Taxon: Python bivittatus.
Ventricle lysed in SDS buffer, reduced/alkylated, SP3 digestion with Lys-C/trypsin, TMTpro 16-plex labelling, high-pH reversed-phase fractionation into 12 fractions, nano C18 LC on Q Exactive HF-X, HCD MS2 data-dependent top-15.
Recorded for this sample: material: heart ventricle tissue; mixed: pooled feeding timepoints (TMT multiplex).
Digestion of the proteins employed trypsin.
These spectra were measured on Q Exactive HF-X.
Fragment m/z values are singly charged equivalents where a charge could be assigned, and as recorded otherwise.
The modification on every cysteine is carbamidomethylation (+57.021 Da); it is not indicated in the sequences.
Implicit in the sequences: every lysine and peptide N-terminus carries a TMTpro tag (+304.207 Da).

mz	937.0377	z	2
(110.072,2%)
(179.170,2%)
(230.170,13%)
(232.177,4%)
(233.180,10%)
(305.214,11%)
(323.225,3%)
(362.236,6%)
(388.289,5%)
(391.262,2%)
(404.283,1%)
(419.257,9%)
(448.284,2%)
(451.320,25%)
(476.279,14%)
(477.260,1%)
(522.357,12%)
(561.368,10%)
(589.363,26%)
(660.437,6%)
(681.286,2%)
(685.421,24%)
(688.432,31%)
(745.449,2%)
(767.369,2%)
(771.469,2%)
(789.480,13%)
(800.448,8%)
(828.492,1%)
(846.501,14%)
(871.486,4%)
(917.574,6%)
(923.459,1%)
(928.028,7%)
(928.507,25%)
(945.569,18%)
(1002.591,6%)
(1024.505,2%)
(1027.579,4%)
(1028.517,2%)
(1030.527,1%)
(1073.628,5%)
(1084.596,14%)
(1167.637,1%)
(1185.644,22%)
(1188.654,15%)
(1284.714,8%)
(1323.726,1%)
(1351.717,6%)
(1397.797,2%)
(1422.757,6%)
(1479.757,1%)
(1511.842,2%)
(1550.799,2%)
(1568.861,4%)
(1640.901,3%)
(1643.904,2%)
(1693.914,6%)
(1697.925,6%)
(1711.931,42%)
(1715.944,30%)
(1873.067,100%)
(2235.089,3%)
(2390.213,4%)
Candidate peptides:
* GNLVTGVGADYAK: very strong
Formula: C71[13C]14H139N17[15N]4O25; Calculated monoisotopic mass: 1872.0602 Da; Share of listed intensity explained: 73%; Bonds covered: 12 of 12; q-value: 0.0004; Measured neutral mass: 1872.061 Da; Stretches of unproven order: none
Annotation:
305.214,whole tag
362.236,b1+
448.284,a2+
451.320,y1+
476.279,b2+
522.357,y2+
561.368,a3+
589.363,b3+
660.437,a4+
685.421,y3+
688.432,b4+
771.469,b5-H2O+
789.480,b5+
800.448,y4+
828.492,b6-H2O+
846.501,b6+
871.486,y5+
917.574,a7+
928.028,p-H2O++
928.507,y6+
945.569,b7+
1002.591,b8+
1027.579,y7+
1073.628,b9+
1084.596,y8+
1167.637,y9-H2O+
1185.644,y9+
1188.654,b10+
1284.714,y10+
1323.726,a11+
1351.717,b11+
1397.797,y11+
1422.757,b12+
1511.842,y12+
1873.067,p+